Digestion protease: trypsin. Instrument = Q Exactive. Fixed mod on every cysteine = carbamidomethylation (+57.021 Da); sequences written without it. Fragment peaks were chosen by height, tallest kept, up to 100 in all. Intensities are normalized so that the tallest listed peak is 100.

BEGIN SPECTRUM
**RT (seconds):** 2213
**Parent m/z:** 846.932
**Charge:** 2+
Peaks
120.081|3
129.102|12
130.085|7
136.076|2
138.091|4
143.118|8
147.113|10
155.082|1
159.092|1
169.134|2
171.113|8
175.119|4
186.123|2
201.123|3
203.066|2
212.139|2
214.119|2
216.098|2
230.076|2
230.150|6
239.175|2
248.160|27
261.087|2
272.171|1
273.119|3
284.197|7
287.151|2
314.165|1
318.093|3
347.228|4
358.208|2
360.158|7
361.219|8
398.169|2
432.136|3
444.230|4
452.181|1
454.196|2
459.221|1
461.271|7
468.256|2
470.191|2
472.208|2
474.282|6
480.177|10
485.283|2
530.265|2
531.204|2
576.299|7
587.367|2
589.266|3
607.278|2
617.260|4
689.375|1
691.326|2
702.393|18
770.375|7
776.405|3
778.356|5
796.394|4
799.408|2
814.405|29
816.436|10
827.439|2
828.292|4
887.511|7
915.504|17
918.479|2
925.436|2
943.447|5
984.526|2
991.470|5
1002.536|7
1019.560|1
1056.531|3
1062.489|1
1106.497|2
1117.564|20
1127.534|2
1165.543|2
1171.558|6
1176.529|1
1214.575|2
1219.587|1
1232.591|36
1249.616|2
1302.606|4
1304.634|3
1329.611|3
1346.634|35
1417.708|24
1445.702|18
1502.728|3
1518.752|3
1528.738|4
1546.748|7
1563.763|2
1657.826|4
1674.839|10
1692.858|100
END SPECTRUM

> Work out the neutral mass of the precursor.
Taking the proton mass 1.00728 off the m/z and then multiplying by 2 gives 1691.849 Da.

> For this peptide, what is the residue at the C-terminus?
It is lysine (K).

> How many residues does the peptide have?
Its length is 15 residues.

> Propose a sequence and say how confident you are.
GIFRLDNVSDDNVTK - 0.99

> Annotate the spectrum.
- 147.113: y1
- 248.160: y2
- 347.228: y3
- 461.271: y4
- 576.299: y5
- 691.326: y6
- 778.356: y7
- 991.470: y9
- 1106.497: y10
- 1219.587: y11
- 171.113: b2
- 474.282: b4
- 587.367: b5
- 702.393: b6
- 816.436: b7
- 915.504: b8
- 1002.536: b9
- 1117.564: b10
- 1232.591: b11
- 1346.634: b12
- 1445.702: b13
- 1546.748: b14
- 129.102: y1-H2O
- 130.085: y1-NH3
- 230.150: y2-H2O
- 799.408: b7-NH3
- 984.526: b9-H2O
- 1214.575: b11-H2O
- 1329.611: b12-NH3
- 1528.738: b14-H2O
- 143.118: a2
- 887.511: a8
- 1417.708: a13
- 1518.752: a14
- 1692.858: precursor
- 186.123: int(NV-CO)
- 201.123: int(VT)
- 203.066: int(SD)
- 214.119: int(NV)
- 230.076: int(DN)
- 318.093: int(SDD)
- 432.136: int(SDDN)
- 120.081: imm(F)

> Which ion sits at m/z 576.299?
The identity of the m/z 576.299 peak is y5: the last 5 residues (DNVTK), charge 1+.

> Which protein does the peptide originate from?
Ribulose bisphosphate carboxylase/oxygenase activase, chloroplastic (LOC112292188, A0A2K1JCZ6, Physcomitrium patens), residues 320 to 334; the same sequence is also encoded elsewhere (other genes: 1).